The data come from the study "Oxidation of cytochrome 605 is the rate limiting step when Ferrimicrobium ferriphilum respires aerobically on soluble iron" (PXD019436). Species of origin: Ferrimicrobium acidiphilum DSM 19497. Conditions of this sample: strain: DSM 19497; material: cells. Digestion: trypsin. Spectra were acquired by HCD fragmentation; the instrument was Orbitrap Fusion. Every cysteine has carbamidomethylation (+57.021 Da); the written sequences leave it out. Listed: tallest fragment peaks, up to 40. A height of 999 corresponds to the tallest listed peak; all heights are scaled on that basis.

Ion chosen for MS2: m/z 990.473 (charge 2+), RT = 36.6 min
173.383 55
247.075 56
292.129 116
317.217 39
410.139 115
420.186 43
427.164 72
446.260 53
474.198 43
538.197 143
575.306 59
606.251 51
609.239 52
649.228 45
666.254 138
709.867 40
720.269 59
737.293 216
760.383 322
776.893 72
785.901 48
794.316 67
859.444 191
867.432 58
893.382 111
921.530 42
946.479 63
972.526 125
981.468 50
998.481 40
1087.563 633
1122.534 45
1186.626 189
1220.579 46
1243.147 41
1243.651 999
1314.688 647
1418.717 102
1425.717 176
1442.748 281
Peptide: MDYQQAGVDLVNAEEAVK - 0.99
Mods: none
Formula: C84H134N22O31S
Theoretical neutral mass: 1978.9306 Da
Protein match: Phosphoribosylformylglycinamidine cyclo-ligase (purM, A0A0D8FWI1)
Position in protein: 1-18
Organism: Ferrimicrobium acidiphilum
Precursor neutral mass: 1978.931 Da
Stretches of unproven order: M1-D2, N12-A13, A16-K18
Fragment matches: y12 (1243.651) | y13 (1314.688) | y10 (1087.563) | y7 (760.383) | y14 (1442.748) | b6 (737.293) | y8 (859.444) | y11 (1186.626) | y14-NH3 (1425.717) | b4 (538.197) | b5 (666.254) | y9 (972.526) | int(YQ) (292.129) | b3 (410.139) | b8 (893.382) | y15-H2O 2+ (776.893) | b7 (794.316) | y5 (575.306) | b6-NH3 (720.269) | y16 2+ (867.432) | b2 (247.075) | y4 (446.260) | p-H2O 2+ (981.468) | y15 2+ (785.901) | b5-NH3 (649.228) | int(YQQ) (420.186) | y3 (317.217)